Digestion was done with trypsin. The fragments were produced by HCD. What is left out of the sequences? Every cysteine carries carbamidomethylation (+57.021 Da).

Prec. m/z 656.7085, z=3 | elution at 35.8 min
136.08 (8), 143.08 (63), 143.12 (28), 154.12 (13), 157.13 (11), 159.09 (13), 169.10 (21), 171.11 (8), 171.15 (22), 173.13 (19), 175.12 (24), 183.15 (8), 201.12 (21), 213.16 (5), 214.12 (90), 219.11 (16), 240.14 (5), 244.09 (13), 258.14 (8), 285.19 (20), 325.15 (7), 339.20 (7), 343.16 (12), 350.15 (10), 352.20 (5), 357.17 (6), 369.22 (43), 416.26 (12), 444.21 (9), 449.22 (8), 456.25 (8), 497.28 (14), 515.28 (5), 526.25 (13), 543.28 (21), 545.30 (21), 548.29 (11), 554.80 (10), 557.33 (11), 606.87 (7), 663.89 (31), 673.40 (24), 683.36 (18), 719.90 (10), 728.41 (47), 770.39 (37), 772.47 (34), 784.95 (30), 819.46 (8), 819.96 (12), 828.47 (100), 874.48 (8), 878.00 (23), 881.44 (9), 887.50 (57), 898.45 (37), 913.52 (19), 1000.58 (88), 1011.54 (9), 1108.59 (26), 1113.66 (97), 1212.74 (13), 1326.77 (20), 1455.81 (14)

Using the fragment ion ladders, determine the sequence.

Precursor: m/z 656.7085; charge: 3+; neutral mass: 1967.104 Da.

From a start of water plus a proton (19.018), the y ions read from the C-terminal end:
y1 175.12: +156.10 = R
y3 416.26: +241.14 = a gap consistent with L/I + Q
y4 545.30: +129.04 = E
y5 673.40: +128.10 = K
y6 772.47: +99.07 = V
y7 887.50: +115.03 = D
y8 1000.58: +113.08 = L/I
y9 1113.66: +113.08 = L/I
y10 1212.74: +99.08 = V
y11 1326.77: +114.03 = N
y12 1455.81: +129.04 = E
From the final y ion to the full peptide (MH+): 512.30 = unidentified residues

The b ladder begins at 1.007 (a proton) and is read from the N-terminus:
b2 143.08: +142.07 = a mass that would fit A + A
b3 214.12: +71.04 = A

The complement of y 1455.81 lies 299.19 from b 214.12: unidentified residues

What the steps support is [142.07 Da]A[299.19 Da]ENVLLDVKE[241.14 Da]R; they leave the rest open. L is written for L/I.

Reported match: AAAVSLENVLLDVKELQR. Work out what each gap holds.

142.07 Da is AA, whose residues add up to 142.074.
299.19 Da is VSL, whose residues add up to 299.185.
241.14 Da is LQ, whose residues add up to 241.143.
Total: 1967.105 Da calculated, 1967.104 Da from the precursor.

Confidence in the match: 0.99
Labelled peaks: y14++ (828.47), y9+ (1113.66), b3+ (214.12), y8+ (1000.58), b2+ (143.08), y7+ (887.50), y12++ (728.41), y6+ (772.47), y11++ (663.89), y13++ (784.95), AV-CO internal (143.12), y5+ (673.40), y1+ (175.12), y15++ (878.00), y4+ (545.30), SL internal (201.12), y11+ (1326.77), SL-CO internal (173.13), y16++ (913.52), y12+ (1455.81), EN internal (244.09), y10+ (1212.74), y3+ (416.26), ENV internal (343.16), y14-NH3++ (819.96), y9++ (557.33), y12-NH3++ (719.90), SLEN internal (444.21), KE internal (258.14), AV internal (171.11), LENV internal (456.25), y14-H2O++ (819.46), ENV-H2O internal (325.15), y10++ (606.87), LEN internal (357.17), KE-H2O internal (240.14), VL internal (213.16)